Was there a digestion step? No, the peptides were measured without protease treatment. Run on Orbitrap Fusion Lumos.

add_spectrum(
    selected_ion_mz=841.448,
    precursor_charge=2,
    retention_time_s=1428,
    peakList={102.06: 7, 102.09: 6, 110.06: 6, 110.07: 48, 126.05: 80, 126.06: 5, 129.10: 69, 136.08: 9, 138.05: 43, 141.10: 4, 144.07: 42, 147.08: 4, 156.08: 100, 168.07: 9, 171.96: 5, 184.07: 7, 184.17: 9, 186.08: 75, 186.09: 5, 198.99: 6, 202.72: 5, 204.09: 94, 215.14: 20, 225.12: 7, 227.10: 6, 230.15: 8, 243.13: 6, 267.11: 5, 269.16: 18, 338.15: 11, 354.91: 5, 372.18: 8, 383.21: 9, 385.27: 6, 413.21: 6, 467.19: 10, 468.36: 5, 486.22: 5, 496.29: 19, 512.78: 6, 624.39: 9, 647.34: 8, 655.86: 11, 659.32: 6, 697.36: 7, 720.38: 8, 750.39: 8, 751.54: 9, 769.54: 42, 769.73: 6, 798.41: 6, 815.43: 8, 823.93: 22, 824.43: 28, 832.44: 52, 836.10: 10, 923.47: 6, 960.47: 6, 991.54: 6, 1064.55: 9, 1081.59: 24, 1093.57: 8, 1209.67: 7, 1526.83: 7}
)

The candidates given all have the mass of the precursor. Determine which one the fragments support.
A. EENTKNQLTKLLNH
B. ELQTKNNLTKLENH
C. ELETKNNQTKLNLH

C
Matching the b and y ions to the spectrum gives 5 for A, 4 for B and 12 for C.

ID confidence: 99%
Matched peaks:
mz,ion
156.08,y1
832.44,parent-H2O^2
110.07,imm. H
1081.59,y9
215.14,a2
496.29,y4
269.16,y2
655.86,y11^2
383.21,y3
1064.55,y9-NH3
624.39,y5
647.34,y11-NH3^2
720.38,y12^2
372.18,b3
102.06,a1
1209.67,y10
225.12,b2-H2O
1526.83,b13
697.36,b6-H2O
243.13,b2